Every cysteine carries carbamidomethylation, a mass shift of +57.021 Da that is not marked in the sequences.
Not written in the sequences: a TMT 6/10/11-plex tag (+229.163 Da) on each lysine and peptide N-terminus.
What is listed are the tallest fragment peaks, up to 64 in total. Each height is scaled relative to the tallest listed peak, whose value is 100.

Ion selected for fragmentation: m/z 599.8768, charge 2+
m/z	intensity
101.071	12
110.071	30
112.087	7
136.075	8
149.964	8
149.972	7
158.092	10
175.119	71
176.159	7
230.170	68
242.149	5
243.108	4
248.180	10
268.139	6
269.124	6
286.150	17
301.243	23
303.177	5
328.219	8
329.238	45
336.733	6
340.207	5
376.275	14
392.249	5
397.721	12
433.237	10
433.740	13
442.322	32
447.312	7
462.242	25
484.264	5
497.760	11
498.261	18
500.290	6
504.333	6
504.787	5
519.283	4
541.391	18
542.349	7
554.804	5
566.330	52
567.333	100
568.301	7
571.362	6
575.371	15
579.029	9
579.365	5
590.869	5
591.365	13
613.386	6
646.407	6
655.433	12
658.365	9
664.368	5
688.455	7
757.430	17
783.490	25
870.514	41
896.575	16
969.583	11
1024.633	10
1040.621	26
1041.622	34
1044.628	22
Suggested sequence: VIVNQLQR
Assignment confidence: 0.99
Molecular formula: C50[13C]4H96N15[15N]O14; Precursor error: -0.5 ppm; Cleavages seen: 7 of 7; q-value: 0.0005; Protein's organism: Oceanidesulfovibrio marinus
Peaks accounted for: 175.119 [y1], 230.170 [intact tag], 329.238 [b1], 870.514 [y7], 442.322 [b2], 783.490 [b5], 301.243 [a1], 541.391 [b3], 757.430 [y6], 286.150 [y2-NH3], 896.575 [b6], 591.365 [p-NH3++], 101.071 [immonium Q], 655.433 [b4], 1024.633 [b7], 158.092 [y1-NH3], 658.365 [y5], 112.087 [immonium R-NH3], 590.869 [p-H2O++], 303.177 [y2]

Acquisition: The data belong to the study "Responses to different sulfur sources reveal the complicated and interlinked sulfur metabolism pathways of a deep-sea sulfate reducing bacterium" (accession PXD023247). Organism(s): Oceanidesulfovibrio marinus. Experimental condition: run type: fraction series; strain: CS1; material: cells. Peptides were produced with trypsin as the protease. Data were collected with HCD fragmentation on Q Exactive Plus.